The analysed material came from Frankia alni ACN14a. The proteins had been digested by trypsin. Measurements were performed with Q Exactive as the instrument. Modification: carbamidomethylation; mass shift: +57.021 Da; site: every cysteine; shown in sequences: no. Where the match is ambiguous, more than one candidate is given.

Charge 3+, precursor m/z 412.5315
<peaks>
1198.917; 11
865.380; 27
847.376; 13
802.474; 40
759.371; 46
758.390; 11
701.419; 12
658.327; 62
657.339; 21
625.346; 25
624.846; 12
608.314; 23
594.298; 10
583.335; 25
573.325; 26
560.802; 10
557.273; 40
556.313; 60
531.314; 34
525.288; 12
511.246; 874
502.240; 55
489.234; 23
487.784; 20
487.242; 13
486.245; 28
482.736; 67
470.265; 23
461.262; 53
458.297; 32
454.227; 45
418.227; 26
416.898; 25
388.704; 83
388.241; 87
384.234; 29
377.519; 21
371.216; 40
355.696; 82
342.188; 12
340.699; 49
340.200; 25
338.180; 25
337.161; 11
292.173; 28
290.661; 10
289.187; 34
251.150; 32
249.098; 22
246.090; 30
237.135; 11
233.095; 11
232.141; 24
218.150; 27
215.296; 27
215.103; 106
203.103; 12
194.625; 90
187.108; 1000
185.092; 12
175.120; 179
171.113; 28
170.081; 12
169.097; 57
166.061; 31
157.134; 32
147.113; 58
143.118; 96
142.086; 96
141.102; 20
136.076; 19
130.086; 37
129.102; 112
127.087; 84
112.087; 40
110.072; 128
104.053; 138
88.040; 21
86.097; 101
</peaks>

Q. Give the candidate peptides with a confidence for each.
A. {"DVGGMTTADGRR": "99%"}

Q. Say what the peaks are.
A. 187.108 is a2, 511.246 is y10++, 175.120 is y1, 104.053 is imm M, 215.103 is b2, 194.625 is y3++, 388.241 is y3, 388.704 is y7++, 482.736 is y9++, 658.327 is y6-NH3, 502.240 is y10-H2O++, 759.371 is y7-NH3, 454.227 is y8++, 371.216 is y3-NH3, 112.087 is imm R-NH3, 246.090 is int(GGM), 486.245 is y4-NH3, 338.180 is y6++, 88.040 is a1, 657.339 is y6-H2O, 185.092 is int(TT-H2O), 203.103 is int(TT), 758.390 is y7-H2O, 233.095 is int(MT)

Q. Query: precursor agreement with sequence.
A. Expected m/z 412.5314; deviation +0.2 ppm.

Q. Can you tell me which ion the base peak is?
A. Identity of m/z 187.108: a2 - the first 2 residues (DV), charge 1+, minus CO.